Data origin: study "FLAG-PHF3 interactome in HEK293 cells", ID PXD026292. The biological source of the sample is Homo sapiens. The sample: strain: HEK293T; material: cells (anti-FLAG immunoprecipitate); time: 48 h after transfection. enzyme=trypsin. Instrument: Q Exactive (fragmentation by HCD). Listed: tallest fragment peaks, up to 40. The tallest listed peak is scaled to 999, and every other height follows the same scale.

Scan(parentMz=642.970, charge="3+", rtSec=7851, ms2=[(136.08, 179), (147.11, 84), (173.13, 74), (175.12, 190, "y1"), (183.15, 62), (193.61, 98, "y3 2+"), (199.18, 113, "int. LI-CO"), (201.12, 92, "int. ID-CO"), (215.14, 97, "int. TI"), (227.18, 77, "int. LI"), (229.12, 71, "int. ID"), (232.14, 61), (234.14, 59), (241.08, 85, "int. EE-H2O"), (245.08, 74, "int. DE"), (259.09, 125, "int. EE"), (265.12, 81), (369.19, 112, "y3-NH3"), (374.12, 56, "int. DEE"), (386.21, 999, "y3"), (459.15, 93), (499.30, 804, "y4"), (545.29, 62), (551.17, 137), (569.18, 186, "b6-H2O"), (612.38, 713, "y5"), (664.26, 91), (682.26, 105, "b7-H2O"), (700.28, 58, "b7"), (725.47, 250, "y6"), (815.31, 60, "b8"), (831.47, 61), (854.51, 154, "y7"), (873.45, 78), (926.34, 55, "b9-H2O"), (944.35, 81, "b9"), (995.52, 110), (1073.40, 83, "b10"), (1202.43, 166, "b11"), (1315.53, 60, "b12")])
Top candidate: ESGN(-17.03)DTIDEEELILPNR (70%)
Observed mass: 1925.888 Da